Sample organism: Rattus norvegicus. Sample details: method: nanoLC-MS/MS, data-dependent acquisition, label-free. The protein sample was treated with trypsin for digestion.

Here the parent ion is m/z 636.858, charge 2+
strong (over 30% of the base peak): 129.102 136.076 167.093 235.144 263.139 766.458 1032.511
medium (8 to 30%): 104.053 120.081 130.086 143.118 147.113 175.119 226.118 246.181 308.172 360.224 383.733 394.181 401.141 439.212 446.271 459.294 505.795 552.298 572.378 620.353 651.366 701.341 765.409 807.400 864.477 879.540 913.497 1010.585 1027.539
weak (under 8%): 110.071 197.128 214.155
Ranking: {"YVMIH(+57.02)LVNVK": "strong, 90%"}
Elemental formula: C59H97N15O14S
Bond coverage: 8 of 9
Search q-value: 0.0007
From protein: RCG31930 (Mup4, A0A8I6A4R9)
Organism: Rattus norvegicus
Observed mass: 1271.701 Da
Order not fixed by the main ion series: Y1-V2
Peak annotations: 104.053 -> immonium M, 110.071 -> immonium H, 129.102 -> y(1)-H2O, 130.086 -> y(1)-NH3, 136.076 -> immonium Y, 147.113 -> y(1), 235.144 -> a(2), 246.181 -> y(2), 263.139 -> b(2), 308.172 -> internal IH(+57.02), 360.224 -> y(3), 383.733 -> y(6)++, 394.181 -> b(3), 439.212 -> internal MIH(+57.02), 459.294 -> y(4), 505.795 -> y(8)++, 552.298 -> internal MIH(+57.02)L, 572.378 -> y(5), 701.341 -> b(5), 766.458 -> y(6), 879.540 -> y(7), 913.497 -> b(7), 1010.585 -> y(8), 1027.539 -> b(8)